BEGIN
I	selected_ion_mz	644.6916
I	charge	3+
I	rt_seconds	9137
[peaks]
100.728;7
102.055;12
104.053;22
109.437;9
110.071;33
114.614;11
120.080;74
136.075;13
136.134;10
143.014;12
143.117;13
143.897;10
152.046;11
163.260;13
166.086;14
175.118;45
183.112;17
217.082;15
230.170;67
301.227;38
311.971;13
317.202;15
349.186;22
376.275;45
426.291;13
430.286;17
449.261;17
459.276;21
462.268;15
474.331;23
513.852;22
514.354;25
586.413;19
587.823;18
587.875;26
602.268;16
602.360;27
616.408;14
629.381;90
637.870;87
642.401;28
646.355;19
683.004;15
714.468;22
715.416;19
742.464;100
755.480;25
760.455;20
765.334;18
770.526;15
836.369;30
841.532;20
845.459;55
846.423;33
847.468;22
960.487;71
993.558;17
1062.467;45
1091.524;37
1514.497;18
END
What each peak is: imm M = 104.053; y1+ = 175.118; intact tag = 230.170; b2+ = 459.276; y5+ = 602.360; b4+ = 629.381; a5+ = 714.468; b5+ = 742.464; b6+ = 841.532; y7+ = 845.459; y8+ = 960.487; y9+ = 1091.524
Best match: (+229.16)-TQLGLVMDGWNSLIR
Confidence: 99%
Alternative assignments: none close
Molecular formula: C83[13C]4H143N22[15N]O24S
Calculated mass: 1931.0502 Da
Matched intensity: 36%
Bonds covered: 8 of 14
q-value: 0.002
Protein match: Phosphatidylinositol-3-phosphatase SAC1 (SACM1L, A0ABI8ALI2)
Position in protein: 466-480
Order not shown by the fragments: T1-Q2, L3-G4, G9-W10, N11-I14

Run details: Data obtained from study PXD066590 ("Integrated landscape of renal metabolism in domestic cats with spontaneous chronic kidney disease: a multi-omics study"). Organism of origin: Felis catus. Protease for the digest: trypsin. Mass spectrometer used: Orbitrap Fusion Lumos.